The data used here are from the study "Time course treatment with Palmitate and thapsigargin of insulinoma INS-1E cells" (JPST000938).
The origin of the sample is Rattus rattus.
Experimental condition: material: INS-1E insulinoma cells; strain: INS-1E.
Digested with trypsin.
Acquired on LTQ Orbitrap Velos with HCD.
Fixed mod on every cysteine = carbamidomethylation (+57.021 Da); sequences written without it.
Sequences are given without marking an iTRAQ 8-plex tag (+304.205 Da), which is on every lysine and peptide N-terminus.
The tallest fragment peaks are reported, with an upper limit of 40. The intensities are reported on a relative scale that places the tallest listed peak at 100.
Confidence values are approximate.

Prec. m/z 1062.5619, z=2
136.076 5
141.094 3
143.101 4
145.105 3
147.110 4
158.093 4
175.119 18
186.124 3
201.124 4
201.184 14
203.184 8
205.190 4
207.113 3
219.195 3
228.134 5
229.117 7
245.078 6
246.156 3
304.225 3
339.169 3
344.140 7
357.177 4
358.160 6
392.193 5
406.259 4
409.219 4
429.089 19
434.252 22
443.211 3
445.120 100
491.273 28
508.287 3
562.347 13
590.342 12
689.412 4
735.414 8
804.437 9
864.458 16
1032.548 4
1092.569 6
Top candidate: EGVVDLDLDELNVYAR
Confidence: firm
Molecular formula: C86[13C]7H150N23[15N]O32
Calculated mass: 2123.1053 Da
Precursor error: +1.8 ppm
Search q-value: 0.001
Measured neutral mass: 2123.109 Da
Peak annotations:
136.076 → Y immonium
158.093 → y1-17
175.119 → y1
201.124 → DL-28 internal
228.134 → LN internal
229.117 → DL internal
245.078 → DE internal
246.156 → y2
339.169 → ELN-18 internal
344.140 → DLD internal
357.177 → ELN internal
358.160 → LDE internal
392.193 → y3-17
406.259 → a1
409.219 → y3
434.252 → b1
443.211 → VDLD internal
491.273 → b2
508.287 → y4
562.347 → a3
590.342 → b3
689.412 → b4
735.414 → y6
804.437 → b5
864.458 → y7
1032.548 → b7
1092.569 → y9